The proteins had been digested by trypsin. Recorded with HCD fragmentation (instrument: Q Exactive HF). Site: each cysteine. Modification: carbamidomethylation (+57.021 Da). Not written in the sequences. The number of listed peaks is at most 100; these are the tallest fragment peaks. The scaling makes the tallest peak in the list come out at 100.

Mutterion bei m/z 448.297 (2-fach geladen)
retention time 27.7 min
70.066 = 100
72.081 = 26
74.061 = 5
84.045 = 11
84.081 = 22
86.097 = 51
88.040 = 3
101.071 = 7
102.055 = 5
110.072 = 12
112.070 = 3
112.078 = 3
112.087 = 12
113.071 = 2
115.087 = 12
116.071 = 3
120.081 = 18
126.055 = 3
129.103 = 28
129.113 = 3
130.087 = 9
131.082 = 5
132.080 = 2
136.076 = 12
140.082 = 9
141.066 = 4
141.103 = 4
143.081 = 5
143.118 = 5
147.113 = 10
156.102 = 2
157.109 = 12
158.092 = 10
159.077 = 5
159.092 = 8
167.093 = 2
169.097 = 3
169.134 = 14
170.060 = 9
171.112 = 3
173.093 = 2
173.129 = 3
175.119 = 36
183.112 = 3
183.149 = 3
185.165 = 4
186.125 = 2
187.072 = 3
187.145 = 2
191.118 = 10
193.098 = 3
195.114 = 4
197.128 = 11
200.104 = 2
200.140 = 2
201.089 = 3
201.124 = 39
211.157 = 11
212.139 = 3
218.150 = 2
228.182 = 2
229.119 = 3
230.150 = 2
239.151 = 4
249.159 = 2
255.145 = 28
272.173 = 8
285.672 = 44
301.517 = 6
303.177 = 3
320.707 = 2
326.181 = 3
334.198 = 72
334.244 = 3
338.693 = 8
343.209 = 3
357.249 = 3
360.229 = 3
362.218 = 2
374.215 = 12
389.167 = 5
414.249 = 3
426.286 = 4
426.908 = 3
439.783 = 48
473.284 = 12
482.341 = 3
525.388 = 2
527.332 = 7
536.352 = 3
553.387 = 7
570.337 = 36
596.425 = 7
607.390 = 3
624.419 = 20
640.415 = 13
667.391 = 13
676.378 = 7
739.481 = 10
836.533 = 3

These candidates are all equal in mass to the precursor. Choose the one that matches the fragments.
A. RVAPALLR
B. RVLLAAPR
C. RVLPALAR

Result: B, RVLLAAPR. Per candidate, the matched b and y ions number 4 for A, 11 for B and 5 for C.

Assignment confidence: 99%
Fragment assignments: 70.066 immonium P | 72.081 immonium V | 86.097 immonium L/I | 112.087 immonium R-NH3 | 129.113 a1 | 157.109 y1-H2O | 158.092 y1-NH3 | 175.119 y1 | 228.182 a2 | 239.151 b2-NH3 | 255.145 y2-NH3 | 272.173 y2 | 320.707 y6++ | 326.181 y3-NH3 | 343.209 y3 | 414.249 y4 | 439.783 p-NH3++ | 482.341 b4 | 525.388 a5 | 527.332 y5 | 536.352 b5-NH3 | 553.387 b5 | 596.425 a6 | 607.390 b6-NH3 | 624.419 b6 | 640.415 y6 | 739.481 y7